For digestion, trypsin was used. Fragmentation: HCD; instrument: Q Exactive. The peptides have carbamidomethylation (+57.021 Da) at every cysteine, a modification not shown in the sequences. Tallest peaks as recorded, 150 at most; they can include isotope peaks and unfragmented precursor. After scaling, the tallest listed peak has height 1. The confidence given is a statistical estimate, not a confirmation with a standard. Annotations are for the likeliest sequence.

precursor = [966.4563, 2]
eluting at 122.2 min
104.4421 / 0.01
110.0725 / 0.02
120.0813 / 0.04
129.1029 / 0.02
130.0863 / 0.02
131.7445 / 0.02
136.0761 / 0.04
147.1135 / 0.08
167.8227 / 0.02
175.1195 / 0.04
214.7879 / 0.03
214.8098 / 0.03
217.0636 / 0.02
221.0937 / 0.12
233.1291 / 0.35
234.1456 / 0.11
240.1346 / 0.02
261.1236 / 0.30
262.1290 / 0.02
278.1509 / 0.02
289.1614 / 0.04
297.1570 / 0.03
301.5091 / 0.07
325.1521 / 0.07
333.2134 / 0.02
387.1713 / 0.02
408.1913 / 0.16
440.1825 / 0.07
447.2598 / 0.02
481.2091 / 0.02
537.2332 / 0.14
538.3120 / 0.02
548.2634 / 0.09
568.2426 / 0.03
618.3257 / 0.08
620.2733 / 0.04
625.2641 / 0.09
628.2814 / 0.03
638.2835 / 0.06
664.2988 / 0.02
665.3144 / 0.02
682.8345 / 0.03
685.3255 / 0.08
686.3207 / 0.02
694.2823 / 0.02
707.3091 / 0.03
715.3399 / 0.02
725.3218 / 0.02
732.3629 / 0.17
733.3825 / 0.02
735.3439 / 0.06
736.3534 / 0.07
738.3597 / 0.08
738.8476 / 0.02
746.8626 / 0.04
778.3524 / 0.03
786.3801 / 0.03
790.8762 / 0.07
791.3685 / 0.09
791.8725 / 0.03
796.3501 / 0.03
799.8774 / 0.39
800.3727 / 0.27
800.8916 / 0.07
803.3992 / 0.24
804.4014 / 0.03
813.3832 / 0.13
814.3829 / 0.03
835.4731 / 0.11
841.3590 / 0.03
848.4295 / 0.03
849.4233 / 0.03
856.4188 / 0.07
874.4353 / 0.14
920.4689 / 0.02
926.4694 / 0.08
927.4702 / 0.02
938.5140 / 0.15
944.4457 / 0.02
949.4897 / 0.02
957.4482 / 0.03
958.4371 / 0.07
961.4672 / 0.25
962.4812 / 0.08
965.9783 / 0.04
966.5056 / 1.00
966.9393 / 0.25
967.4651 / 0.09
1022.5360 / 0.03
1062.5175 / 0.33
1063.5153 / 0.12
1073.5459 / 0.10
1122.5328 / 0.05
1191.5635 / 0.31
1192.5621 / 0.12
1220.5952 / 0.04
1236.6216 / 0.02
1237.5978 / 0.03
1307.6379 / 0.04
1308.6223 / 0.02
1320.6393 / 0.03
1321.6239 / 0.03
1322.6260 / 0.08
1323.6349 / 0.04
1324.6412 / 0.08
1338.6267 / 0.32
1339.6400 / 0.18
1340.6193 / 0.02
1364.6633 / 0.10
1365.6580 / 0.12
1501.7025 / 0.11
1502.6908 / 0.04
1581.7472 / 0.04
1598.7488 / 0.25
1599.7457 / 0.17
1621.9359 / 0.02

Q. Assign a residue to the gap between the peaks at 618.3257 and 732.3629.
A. The difference is 114.0372, which corresponds to asparagine (N), residue mass 114.0429.

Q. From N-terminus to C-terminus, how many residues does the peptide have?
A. 18 residues.

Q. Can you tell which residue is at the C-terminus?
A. K (lysine).

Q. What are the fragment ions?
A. 120.0813 [F immonium], 129.1029 [y1-H2O], 130.0863 [y1-NH3], 136.0761 [Y immonium], 147.1135 [y1], 221.0937 [b2], 233.1291 [PY-CO internal], 234.1456 [y2], 261.1236 [PY internal], 262.1290 [PY internal iso1], 333.2134 [y3], 408.1913 [PYF internal], 440.1825 [YFE internal], 447.2598 [y4], 537.2332 [PYFE internal], 618.3257 [y6], 638.2835 [PYFET internal], 715.3399 [y7-NH3], 732.3629 [y7], 786.3801 [y8-NH3], 790.8762 [y15-H2O^2], 791.3685 [y15-NH3^2], 791.8725 [y15-NH3^2 iso1], 799.8774 [y15^2], 800.3727 [y15^2 iso1], 803.3992 [y8], 804.4014 [y8 iso1], 856.4188 [y16^2], 874.4353 [y9], 944.4457 [y10-NH3], 957.4482 [precursor-H2O^2], 961.4672 [y10], 1062.5175 [y11], 1063.5153 [y11 iso1], 1191.5635 [y12], 1192.5621 [y12 iso1], 1320.6393 [y13-H2O], 1321.6239 [y13-NH3], 1338.6267 [y13], 1339.6400 [y13 iso1], 1501.7025 [y14], 1581.7472 [y15-NH3], 1598.7488 [y15], 1599.7457 [y15 iso1]

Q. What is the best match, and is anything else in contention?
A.
- YGIPYFETSAANGNNVSK (0.99)

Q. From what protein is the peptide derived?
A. small monomeric GTPase (RAB27A, A0A8V0ZEG2, Gallus gallus), residues 155 to 172.

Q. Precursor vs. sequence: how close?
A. Error in ppm: -4.2 (calculated m/z 966.4603).

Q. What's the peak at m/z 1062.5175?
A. That's y11 at m/z 1062.5175, in other words the last 11 residues (TSAANGNNVSK), charge 1+.